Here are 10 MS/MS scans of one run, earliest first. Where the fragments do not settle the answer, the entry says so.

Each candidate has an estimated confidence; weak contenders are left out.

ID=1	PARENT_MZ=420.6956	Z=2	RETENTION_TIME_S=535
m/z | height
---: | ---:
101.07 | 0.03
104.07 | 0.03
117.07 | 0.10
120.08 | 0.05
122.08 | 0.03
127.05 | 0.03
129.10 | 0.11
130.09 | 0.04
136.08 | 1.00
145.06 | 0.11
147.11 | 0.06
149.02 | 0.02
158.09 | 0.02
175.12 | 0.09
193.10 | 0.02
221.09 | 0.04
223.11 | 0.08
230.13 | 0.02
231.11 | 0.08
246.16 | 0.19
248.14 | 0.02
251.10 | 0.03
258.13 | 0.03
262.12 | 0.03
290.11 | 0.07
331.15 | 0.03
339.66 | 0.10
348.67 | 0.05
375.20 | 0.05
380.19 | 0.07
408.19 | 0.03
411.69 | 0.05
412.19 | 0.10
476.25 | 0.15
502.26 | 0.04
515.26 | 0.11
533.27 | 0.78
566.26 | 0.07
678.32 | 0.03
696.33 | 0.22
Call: GSYGTEAR (0.99)
Intensity explained: 79%
Backbone bonds with an ion: 6 of 7
Order taken from the database: G1-S2
Labelled peaks: 175.12 is y1; 246.16 is y2; 375.20 is y3; 476.25 is y4; 533.27 is y5; 696.33 is y6; 348.67 is y6^2; 145.06 is b2; 158.09 is y1-NH3; 515.26 is y5-H2O; 258.13 is y5-H2O^2; 678.32 is y6-H2O; 339.66 is y6-H2O^2; 127.05 is b2-H2O; 290.11 is b3-H2O; 117.07 is a2; 411.69 is prec-H2O^2; 193.10 is internal YG-CO; 221.09 is internal YG; 223.11 is internal SY-CO; 251.10 is internal SY; 136.08 is Y immonium

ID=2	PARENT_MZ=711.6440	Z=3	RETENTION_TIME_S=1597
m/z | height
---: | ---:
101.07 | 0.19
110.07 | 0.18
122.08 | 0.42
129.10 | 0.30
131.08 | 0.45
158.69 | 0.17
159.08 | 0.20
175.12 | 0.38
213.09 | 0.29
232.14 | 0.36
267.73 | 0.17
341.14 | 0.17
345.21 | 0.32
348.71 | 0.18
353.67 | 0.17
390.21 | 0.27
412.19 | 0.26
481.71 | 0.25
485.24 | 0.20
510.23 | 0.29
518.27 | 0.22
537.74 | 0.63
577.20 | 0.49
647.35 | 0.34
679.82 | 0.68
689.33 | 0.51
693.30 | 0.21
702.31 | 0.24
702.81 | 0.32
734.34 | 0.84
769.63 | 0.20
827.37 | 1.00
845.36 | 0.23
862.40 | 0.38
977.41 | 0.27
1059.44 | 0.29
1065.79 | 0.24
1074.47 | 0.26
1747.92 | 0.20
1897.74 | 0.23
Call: SATMVTHDSEPDQSEQSQR (0.90)
Intensity explained: 34%
Backbone bonds with an ion: 7 of 18
Order taken from the database: S1-A2, T3-E10, P11-D12, S14-E15, S17-Q18
Labelled peaks: 175.12 is y1; 390.21 is y3; 518.27 is y4; 734.34 is y6; 862.40 is y7; 1074.47 is y9; 537.74 is y9^2; 159.08 is b2; 1059.44 is b10; 131.08 is a2; 341.14 is internal PDQ; 101.07 is Q immonium; 110.07 is H immonium

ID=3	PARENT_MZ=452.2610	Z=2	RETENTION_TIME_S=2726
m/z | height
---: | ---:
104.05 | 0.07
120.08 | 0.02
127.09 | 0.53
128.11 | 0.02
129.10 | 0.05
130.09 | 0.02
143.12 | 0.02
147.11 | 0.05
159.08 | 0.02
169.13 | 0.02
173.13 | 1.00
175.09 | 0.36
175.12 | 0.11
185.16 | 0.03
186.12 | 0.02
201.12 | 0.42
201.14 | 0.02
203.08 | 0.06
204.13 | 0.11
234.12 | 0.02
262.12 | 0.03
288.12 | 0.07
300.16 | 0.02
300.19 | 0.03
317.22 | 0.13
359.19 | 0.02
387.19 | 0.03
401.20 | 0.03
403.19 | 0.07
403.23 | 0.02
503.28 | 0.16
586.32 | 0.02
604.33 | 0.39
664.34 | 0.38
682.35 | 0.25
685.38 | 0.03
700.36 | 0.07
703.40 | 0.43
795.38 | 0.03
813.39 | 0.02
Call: SLVTGELGK (0.99)
Intensity explained: 58%
Backbone bonds with an ion: 6 of 8
Order taken from the database: S1-L2, G5-E6
Labelled peaks: 147.11 is y1; 204.13 is y2; 317.22 is y3; 503.28 is y5; 604.33 is y6; 703.40 is y7; 201.12 is b2; 300.19 is b3; 129.10 is y1-H2O; 130.09 is y1-NH3; 186.12 is y2-H2O; 586.32 is y6-H2O; 685.38 is y7-H2O; 173.13 is a2; 159.08 is internal TG; 288.12 is internal TGE; 300.16 is internal GEL; 387.19 is internal VTGE; 401.20 is internal TGEL

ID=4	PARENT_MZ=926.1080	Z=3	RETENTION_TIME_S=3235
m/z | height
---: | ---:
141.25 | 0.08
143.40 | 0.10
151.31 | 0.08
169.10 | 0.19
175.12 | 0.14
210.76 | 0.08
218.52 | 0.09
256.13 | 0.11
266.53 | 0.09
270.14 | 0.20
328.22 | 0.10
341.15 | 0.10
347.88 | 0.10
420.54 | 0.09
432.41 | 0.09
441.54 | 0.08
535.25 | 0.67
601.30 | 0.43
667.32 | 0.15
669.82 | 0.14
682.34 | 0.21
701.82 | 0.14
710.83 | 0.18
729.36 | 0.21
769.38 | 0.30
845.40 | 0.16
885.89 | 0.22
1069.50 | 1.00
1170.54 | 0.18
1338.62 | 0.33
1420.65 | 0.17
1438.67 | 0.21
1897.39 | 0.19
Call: SSVSLHASPPDTATSPATPGADGAPGQSGR (0.90)
Intensity explained: 77%
Backbone bonds with an ion: 8 of 29
Order taken from the database: S1-A7, P9-S15, P16-A17, P19-D22, G23-A24, P25-G29
Labelled peaks: 175.12 is y1; 601.30 is y6; 729.36 is y8; 1069.50 is y12; 535.25 is y12^2; 1170.54 is y13; 1338.62 is y15; 669.82 is y15^2; 682.34 is b7; 769.38 is b8; 1438.67 is b15; 256.13 is b3-H2O; 667.32 is b14-H2O^2; 1420.65 is b15-H2O; 710.83 is b15-H2O^2; 845.40 is b18-H2O^2; 169.10 is internal PA; 270.14 is internal PAT; 341.15 is internal PGAD

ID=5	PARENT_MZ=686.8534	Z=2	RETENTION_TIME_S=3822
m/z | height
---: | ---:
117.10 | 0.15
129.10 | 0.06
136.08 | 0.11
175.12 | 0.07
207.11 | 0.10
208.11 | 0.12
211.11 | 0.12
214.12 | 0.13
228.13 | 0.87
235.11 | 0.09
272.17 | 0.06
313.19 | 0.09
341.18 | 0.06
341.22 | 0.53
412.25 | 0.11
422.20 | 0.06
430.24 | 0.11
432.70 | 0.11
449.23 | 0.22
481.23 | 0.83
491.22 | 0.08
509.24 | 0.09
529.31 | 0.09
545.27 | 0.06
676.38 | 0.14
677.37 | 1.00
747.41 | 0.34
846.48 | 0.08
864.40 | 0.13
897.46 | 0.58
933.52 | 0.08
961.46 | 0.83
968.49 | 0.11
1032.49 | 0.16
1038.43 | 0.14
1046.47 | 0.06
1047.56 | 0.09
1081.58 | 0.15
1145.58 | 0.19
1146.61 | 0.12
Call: VQLAPPM[Oxidation]VSQMR (0.50); else VQLAPPMVSQM[Oxidation]R (0.40)
Labelled peaks for the leading candidate: 175.12 is y1; 864.40 is y7; 432.70 is y7^2; 961.46 is y8; 481.23 is y8^2; 1032.49 is y9; 1145.58 is y10; 228.13 is b2; 341.22 is b3; 412.25 is b4; 897.46 is y8-CH4SO; 449.23 is y8-CH4SO^2; 968.49 is y9-CH4SO; 1081.58 is y10-CH4SO; 211.11 is b2-NH3; 313.19 is internal QLA

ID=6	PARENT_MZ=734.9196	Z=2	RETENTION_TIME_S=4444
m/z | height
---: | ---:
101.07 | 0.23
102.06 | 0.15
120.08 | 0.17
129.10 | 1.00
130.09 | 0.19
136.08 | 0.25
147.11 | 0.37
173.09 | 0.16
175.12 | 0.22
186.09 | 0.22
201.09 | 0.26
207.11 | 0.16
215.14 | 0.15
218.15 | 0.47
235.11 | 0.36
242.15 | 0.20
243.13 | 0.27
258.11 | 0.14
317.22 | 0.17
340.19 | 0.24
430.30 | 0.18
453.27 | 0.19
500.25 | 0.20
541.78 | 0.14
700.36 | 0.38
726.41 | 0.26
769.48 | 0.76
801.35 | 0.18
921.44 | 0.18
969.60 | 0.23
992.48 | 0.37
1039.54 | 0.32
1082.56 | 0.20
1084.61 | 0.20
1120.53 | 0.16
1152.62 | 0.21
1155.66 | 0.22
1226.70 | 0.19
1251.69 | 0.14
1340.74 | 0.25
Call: KNAADSIPLELVAK (0.99)
Intensity explained: 67%
Backbone bonds with an ion: 9 of 13
Order taken from the database: A4-D5, S6-I7, P8-E10
Labelled peaks: 147.11 is y1; 218.15 is y2; 317.22 is y3; 430.30 is y4; 769.48 is y7; 969.60 is y9; 1155.66 is y11; 1226.70 is y12; 1340.74 is y13; 500.25 is b5; 700.36 is b7; 1039.54 is b10; 1152.62 is b11; 1251.69 is b12; 129.10 is y1-H2O; 130.09 is y1-NH3; 726.41 is prec-NH3^2; 186.09 is internal NA; 215.14 is internal LE-CO; 243.13 is internal LE; 258.11 is internal AAD; 340.19 is internal PLE; 453.27 is internal IPLE; 102.06 is E immonium

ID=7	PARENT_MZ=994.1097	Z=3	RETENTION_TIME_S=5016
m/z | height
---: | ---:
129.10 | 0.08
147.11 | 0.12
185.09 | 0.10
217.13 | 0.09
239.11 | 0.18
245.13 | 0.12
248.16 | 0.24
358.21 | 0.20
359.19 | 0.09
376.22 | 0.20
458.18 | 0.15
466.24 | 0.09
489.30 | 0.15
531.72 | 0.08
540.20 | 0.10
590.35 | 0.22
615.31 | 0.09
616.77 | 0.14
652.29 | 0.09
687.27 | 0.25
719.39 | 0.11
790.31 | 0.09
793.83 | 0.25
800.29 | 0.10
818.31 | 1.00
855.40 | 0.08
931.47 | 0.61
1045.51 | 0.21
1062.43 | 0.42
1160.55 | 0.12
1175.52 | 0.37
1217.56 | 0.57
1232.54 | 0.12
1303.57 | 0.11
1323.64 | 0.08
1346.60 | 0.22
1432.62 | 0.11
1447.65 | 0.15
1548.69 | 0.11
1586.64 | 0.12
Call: THADDFMPFIGAETTEGDNPDETLQTK (0.99)
Intensity explained: 91%
Backbone bonds with an ion: 22 of 26
Order taken from the database: T1-H2, A3-D5, P20-D21
Labelled peaks: 147.11 is y1; 248.16 is y2; 376.22 is y3; 489.30 is y4; 590.35 is y5; 719.39 is y6; 931.47 is y8; 466.24 is y8^2; 1045.51 is y9; 1160.55 is y10; 1217.56 is y11; 1346.60 is y12; 1447.65 is y13; 1548.69 is y14; 239.11 is b2; 540.20 is b5; 687.27 is b6; 818.31 is b7; 458.18 is b8^2; 1062.43 is b9; 531.72 is b9^2; 1175.52 is b10; 1232.54 is b11; 616.77 is b11^2; 1303.57 is b12; 652.29 is b12^2; 1432.62 is b13; 129.10 is y1-H2O; 358.21 is y3-H2O; 359.19 is y3-NH3; 800.29 is b7-H2O; 217.13 is internal PF-CO; 245.13 is internal PF; 615.31 is internal PFIGAE

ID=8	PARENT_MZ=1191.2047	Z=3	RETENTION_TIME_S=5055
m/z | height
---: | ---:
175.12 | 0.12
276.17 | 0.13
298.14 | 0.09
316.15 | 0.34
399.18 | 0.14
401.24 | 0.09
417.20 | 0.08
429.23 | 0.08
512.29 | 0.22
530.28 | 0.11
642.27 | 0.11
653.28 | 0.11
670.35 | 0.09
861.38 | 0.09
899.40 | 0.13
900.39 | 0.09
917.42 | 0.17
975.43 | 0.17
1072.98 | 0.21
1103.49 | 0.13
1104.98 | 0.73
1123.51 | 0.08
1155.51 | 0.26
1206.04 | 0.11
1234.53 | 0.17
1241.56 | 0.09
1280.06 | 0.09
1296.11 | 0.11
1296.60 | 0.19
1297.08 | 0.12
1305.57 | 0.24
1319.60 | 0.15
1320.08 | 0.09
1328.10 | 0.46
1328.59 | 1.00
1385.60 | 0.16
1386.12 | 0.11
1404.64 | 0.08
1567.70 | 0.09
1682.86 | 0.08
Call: LSDLTGTDNPFTTPGSAEAEYVAMQNSM[Oxidation]DHVTR (0.98)
Intensity explained: 83%
Backbone bonds with an ion: 17 of 32
Order taken from the database: L1-D3, G6-N9, P10-F11, P14-E20, S27-D29, H30-V31
Labelled peaks: 175.12 is y1; 276.17 is y2; 512.29 is y4; 861.38 is y7; 975.43 is y8; 1103.49 is y9; 1234.53 is y10; 1305.57 is y11; 653.28 is y11^2; 1404.64 is y12; 1567.70 is y13; 1104.98 is y20^2; 1155.51 is y21^2; 1206.04 is y22^2; 1328.10 is y24^2; 316.15 is b3; 429.23 is b4; 530.28 is b5; 917.42 is b9; 1241.56 is y11-CH4SO; 1072.98 is y20-CH4SO^2; 1123.51 is y21-CH4SO^2; 1319.60 is y24-NH3^2; 298.14 is b3-H2O; 670.35 is b7-H2O; 899.40 is b9-H2O; 900.39 is b9-NH3; 401.24 is a4; 417.20 is internal SDLT; 1328.59 is y24^2 M+1

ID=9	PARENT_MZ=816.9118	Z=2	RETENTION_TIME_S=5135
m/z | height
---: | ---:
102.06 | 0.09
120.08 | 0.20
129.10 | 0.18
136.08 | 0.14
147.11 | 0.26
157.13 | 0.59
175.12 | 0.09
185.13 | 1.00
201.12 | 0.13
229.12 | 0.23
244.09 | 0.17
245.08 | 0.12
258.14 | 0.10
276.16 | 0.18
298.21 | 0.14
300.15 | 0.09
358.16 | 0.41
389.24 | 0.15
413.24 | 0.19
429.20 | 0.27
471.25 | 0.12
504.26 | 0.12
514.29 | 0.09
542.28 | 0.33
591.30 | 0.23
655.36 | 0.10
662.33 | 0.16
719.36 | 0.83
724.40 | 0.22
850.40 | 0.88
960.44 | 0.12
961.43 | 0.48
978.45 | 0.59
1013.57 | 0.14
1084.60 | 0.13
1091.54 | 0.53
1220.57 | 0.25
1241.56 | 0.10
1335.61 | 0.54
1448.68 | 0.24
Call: ALLDELQMGASDIEK (0.99)
Intensity explained: 86%
Backbone bonds with an ion: 13 of 14
Order taken from the database: A1-L2
Labelled peaks: 147.11 is y1; 276.16 is y2; 389.24 is y3; 504.26 is y4; 591.30 is y5; 662.33 is y6; 719.36 is y7; 850.40 is y8; 978.45 is y9; 1091.54 is y10; 1220.57 is y11; 1335.61 is y12; 1448.68 is y13; 185.13 is b2; 298.21 is b3; 413.24 is b4; 542.28 is b5; 655.36 is b6; 129.10 is y1-H2O; 258.14 is y2-H2O; 960.44 is y9-H2O; 961.43 is y9-NH3; 157.13 is a2; 514.29 is a5; 201.12 is internal LD-CO; 229.12 is internal LD; 245.08 is internal DE; 358.16 is internal LDE; 471.25 is internal LLDE; 102.06 is E immonium

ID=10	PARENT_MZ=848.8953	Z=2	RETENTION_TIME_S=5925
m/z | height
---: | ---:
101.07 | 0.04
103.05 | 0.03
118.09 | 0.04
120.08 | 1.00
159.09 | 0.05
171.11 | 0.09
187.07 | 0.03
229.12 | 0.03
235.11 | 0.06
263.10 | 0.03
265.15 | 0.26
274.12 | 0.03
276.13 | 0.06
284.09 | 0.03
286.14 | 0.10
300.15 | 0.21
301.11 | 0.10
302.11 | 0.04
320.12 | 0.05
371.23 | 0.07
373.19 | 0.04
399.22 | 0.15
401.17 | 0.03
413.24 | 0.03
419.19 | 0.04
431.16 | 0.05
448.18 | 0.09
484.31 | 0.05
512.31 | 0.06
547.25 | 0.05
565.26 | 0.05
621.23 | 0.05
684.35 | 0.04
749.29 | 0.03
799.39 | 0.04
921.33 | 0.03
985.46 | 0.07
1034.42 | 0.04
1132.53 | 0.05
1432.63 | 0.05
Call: LGEVLGDDWFQGDFV (0.99)
Intensity explained: 90%
Backbone bonds with an ion: 10 of 14
Order taken from the database: L1-G2, G6-D7, Q11-D13
Labelled peaks: 118.09 is y1; 265.15 is y2; 565.26 is y5; 171.11 is b2; 300.15 is b3; 399.22 is b4; 512.31 is b5; 684.35 is b7; 799.39 is b8; 985.46 is b9; 1132.53 is b10; 1432.63 is b13; 419.19 is y4-H2O; 547.25 is y5-H2O; 371.23 is a4; 484.31 is a5; 187.07 is internal GE; 229.12 is internal EV; 235.11 is internal DF-CO; 263.10 is internal DF; 274.12 is internal DW-CO; 276.13 is internal FQ; 286.14 is internal GEV; 301.11 is internal QGD; 302.11 is internal DW; 320.12 is internal GDF; 401.17 is internal LGDD; 448.18 is internal FQGD; 101.07 is Q immonium; 120.08 is F immonium; 159.09 is W immonium

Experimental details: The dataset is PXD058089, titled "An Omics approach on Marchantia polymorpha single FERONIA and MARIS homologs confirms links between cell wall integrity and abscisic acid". The sample derives from Marchantia polymorpha. Conditions of this sample: run type: fraction series; material: thallus with rhizoids; pooled conditions: Tak-1, Tak-2, Mpfer-1, Mpmri-1; extract: strong cation exchange fractionation; fraction: SCX fraction 6. Proteins were proteolysed with trypsin. Instrument = Q Exactive Plus; fragmentation = HCD.